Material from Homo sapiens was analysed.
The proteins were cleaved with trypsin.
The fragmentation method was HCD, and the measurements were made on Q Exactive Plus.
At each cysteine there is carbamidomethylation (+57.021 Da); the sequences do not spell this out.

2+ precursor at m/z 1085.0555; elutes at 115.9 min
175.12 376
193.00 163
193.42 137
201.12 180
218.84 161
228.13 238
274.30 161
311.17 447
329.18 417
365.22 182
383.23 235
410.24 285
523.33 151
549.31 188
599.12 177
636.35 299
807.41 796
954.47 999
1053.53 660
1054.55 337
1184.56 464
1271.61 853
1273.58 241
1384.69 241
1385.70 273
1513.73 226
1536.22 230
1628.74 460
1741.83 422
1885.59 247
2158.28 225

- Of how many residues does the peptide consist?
  Number of residues: 19.

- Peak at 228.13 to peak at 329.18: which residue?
  Here the gap is 101.05, a match for threonine (T) with its residue mass of 101.05.

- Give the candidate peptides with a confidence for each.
  LNTVLDELSMVFGNSFQVR (confidence 99%)

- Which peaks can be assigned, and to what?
  954.47 (y8); 1271.61 (y11); 807.41 (y7); 1053.53 (y9); 311.17 (b3-H2O); 1741.83 (y15); 329.18 (b3); 175.12 (y1); 636.35 (y5); 410.24 (b4-H2O); 1385.70 (y12 M+1); 1384.69 (y12); 228.13 (b2); 1513.73 (y13); 549.31 (y4); 201.12 (internal TV); 523.33 (b5-H2O)